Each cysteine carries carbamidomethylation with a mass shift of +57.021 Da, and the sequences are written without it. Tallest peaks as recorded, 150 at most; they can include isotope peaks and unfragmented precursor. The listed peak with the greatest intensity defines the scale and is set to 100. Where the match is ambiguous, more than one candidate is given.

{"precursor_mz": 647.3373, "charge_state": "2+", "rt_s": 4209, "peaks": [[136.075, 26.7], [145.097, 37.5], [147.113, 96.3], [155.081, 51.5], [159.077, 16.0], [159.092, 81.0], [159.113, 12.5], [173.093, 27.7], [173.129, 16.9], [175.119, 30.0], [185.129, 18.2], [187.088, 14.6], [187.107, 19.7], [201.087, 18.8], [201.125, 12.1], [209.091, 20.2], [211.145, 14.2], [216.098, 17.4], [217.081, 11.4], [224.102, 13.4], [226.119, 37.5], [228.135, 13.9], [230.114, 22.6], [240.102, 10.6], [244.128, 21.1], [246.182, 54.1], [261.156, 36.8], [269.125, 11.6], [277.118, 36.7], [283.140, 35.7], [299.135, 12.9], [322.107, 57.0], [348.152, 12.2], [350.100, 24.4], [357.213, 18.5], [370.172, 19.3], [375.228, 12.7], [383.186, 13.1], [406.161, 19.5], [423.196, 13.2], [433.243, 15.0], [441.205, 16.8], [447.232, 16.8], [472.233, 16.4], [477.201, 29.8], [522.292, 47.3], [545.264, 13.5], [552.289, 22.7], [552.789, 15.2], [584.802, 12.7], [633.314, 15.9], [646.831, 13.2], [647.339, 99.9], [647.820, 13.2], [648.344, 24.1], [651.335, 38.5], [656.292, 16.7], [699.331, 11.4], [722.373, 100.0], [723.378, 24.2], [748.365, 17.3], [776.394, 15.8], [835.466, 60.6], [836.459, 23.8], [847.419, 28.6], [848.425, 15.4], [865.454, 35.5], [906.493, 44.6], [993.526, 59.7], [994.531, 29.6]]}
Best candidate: ATQSAIAEFEVK [high, 99%]
Modifications: none | Formula: C57H92N14O20 | Mass error: -0.9 ppm | From protein: Large ribosomal subunit protein bL9 (rplI, Q1LLX1) | Protein's organism: Cupriavidus metallidurans | Residues whose order the peaks leave open: A1-T2
Identified fragments: {"147.11": "y1", "246.18": "y2", "375.23": "y3", "522.29": "y4", "651.34": "y5", "722.37": "y6", "835.47": "y7", "906.49": "y8", "993.53": "y9", "173.09": "b2", "357.21": "y3-H2O", "552.29": "y10-H2O(2+)", "155.08": "b2-H2O", "283.14": "b3-H2O", "370.17": "b4-H2O", "441.21": "b5-H2O", "145.10": "a2", "647.34": "p(2+)", "159.08": "internal-SA", "185.13": "internal-AI", "201.09": "internal-AE", "216.10": "internal-QS", "230.11": "internal-TQ", "277.12": "internal-EF", "406.16": "internal-EFE", "477.20": "internal-AEFE", "552.79": "y10-H2O(2+) 13C", "723.38": "y6 13C", "994.53": "y9 13C"}

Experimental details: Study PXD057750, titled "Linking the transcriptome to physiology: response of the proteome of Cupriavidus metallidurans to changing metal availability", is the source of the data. This one is from Cupriavidus metallidurans CH34. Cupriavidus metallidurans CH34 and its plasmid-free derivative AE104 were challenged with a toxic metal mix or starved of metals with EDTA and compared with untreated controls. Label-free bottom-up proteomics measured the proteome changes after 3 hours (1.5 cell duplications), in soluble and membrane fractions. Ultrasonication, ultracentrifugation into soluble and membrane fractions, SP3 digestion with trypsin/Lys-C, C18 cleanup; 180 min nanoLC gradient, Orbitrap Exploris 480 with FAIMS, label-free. Experimental condition: medium: Tris-buffered mineral salt medium with sodium gluconate. The proteins had been digested by trypsin. Tandem mass spectra were obtained on Orbitrap Exploris 480 by means of HCD fragmentation.